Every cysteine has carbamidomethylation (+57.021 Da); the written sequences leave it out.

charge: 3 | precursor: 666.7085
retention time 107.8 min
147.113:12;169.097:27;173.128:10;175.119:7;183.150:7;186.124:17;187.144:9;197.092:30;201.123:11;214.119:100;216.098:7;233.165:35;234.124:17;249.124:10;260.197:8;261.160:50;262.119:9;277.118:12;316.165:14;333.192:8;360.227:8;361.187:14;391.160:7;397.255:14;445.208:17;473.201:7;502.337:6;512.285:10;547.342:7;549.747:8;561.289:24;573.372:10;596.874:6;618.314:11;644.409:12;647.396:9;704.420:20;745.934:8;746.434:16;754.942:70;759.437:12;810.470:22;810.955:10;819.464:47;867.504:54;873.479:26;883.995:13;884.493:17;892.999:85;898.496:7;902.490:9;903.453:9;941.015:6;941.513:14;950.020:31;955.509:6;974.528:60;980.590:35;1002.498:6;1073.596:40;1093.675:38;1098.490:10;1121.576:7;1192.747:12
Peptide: VNFETNTVLLGGLKDHLK 99%
Molecular formula: C90H148N24O27
Calculated mass: 1997.0946 Da
Cleavages seen: 14 of 17
Source protein: Glutamine--fructose-6-phosphate aminotransferase [isomerizing] 2 (GFPT2, O94808)
Protein's organism: Homo sapiens
Precursor neutral mass: 1997.104 Da
Peak identities:
147.113:12 "y1";169.097:27 "n/a";173.128:10 "internal TV-CO";175.119:7 "n/a";183.150:7 "n/a";186.124:17 "a2";187.144:9 "n/a";197.092:30 "b2-NH3";201.123:11 "internal TV";214.119:100 "b2";216.098:7 "internal TN";233.165:35 "n/a";234.124:17 "internal NF-CO";249.124:10 "internal FE-CO";260.197:8 "y2";261.160:50 "n/a";262.119:9 "internal NF";277.118:12 "internal FE";316.165:14 "n/a";333.192:8 "a3";360.227:8 "n/a";361.187:14 "b3";391.160:7 "internal NFE";397.255:14 "y3";445.208:17 "n/a";473.201:7 "b4-NH3";502.337:6 "n/a";512.285:10 "y4";547.342:7 "y10++";549.747:8 "n/a";561.289:24 "n/a";573.372:10 "n/a";596.874:6 "y11++";618.314:11 "n/a";644.409:12 "n/a";647.396:9 "y12++";704.420:20 "y13++";745.934:8 "y14-H2O++";746.434:16 "y14-NH3++";754.942:70 "y14++";759.437:12 "n/a";810.470:22 "n/a";810.955:10 "y15-NH3++";819.464:47 "y15++";867.504:54 "y8";873.479:26 "n/a";883.995:13 "y16-H2O++";884.493:17 "y16-NH3++";892.999:85 "y16++";898.496:7 "n/a";902.490:9 "n/a";903.453:9 "n/a";941.015:6 "y17-H2O++";941.513:14 "y17-NH3++";950.020:31 "y17++";955.509:6 "n/a";974.528:60 "n/a";980.590:35 "y9";1002.498:6 "n/a";1073.596:40 "n/a";1093.675:38 "y10";1098.490:10 "n/a";1121.576:7 "n/a";1192.747:12 "y11"

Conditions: The specimen is from Homo sapiens. Sample conditions: material: glioblastoma cell line cells. Peptide fragmentation: HCD.